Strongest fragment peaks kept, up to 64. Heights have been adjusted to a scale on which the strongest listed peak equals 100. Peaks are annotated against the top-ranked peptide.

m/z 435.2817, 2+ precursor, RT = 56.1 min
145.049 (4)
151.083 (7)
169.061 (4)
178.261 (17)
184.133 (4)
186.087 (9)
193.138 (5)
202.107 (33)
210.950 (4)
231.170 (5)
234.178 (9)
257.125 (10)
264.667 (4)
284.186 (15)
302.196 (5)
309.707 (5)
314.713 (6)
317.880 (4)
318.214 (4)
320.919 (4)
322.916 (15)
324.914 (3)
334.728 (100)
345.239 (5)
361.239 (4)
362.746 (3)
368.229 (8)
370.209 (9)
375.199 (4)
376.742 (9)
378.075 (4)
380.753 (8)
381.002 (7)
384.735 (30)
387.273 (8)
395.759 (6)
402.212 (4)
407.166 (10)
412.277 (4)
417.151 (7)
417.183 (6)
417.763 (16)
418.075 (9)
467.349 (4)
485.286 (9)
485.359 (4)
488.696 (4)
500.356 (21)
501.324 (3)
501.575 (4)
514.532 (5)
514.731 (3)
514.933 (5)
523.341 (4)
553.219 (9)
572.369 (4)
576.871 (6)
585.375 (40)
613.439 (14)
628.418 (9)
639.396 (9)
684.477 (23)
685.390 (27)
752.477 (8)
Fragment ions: y2 +LV (231.170) | y3 +R (387.273) | y4 +L (500.356) | y5 +L (613.439) | y6 +A (684.477) | b2 +GQ (186.087) | b3 +A (257.125) | b4 +L (370.209) | b6 +LR (639.396) | b7 +L (752.477) | b7^2+ (376.742) | b2-NH3 (169.061) | b7-NH3^2+ (368.229)
Sequences that fit:
  GQALLRLV (0.50)
  GQAILRIV (0.50)
The sequence fits with Ile and with Leu.

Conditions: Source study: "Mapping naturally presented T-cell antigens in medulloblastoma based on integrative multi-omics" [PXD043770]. The sample derives from Homo sapiens. Sample conditions: material: brain tumor tissue; clinical group: medulloblastoma; extract: HLA class I immunoprecipitation (W6/32). A protease was not used on the sample before the peptides were measured. Spectra were recorded on Orbitrap Fusion Lumos using CID fragmentation.